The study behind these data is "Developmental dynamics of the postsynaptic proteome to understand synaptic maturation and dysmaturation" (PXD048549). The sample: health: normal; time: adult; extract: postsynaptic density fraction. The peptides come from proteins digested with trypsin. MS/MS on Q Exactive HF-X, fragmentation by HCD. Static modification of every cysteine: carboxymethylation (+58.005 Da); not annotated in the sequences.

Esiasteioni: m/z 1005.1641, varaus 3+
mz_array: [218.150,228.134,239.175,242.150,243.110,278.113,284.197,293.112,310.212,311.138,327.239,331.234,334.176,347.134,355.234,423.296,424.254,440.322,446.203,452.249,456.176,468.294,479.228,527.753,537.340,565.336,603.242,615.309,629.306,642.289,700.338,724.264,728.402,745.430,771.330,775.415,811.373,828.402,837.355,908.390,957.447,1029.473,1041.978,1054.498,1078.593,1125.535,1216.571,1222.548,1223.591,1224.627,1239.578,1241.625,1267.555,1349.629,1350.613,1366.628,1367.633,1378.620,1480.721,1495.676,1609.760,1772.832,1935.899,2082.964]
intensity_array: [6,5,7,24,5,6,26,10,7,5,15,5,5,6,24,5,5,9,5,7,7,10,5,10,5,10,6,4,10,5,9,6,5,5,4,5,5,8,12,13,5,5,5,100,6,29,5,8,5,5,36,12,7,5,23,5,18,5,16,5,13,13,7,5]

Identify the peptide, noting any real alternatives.
LGLALNYSVFYYEIQNAPEQACHLAK, 0.99

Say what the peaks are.
218.150 is y2 | 228.134 is internal-LN | 242.150 is internal-IQ | 243.110 is internal-QN | 278.113 is internal-NY | 284.197 is b3 | 293.112 is internal-YE | 311.138 is internal-FY | 327.239 is a4 | 331.234 is y3 | 334.176 is internal-SVF | 355.234 is b4 | 456.176 is internal-YYE | 468.294 is y4 | 479.228 is y8(2+) | 527.753 is y9(2+) | 565.336 is b6-NH3 | 603.242 is internal-FYYE | 629.306 is y5 | 700.338 is y6 | 728.402 is b7-NH3 | 745.430 is b7 | 811.373 is y7-NH3 | 828.402 is y7 | 957.447 is y8 | 1041.978 is y17(2+) | 1054.498 is y9 | 1078.593 is b10 | 1125.535 is y10 | 1216.571 is y20(2+) | 1222.548 is y11-NH3 | 1224.627 is b11-NH3 | 1239.578 is y11 | 1349.629 is y12-H2O | 1350.613 is y12-NH3 | 1367.633 is y12 | 1480.721 is y13 | 1609.760 is y14 | 1772.832 is y15 | 1935.899 is y16 | 2082.964 is y17

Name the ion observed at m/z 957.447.
The peak at m/z 957.447 is y8: the last 8 residues (EQACHLAK), charge 1+.

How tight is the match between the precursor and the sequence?
m/z calculated: 1005.1637. Resulting error: +0.4 ppm.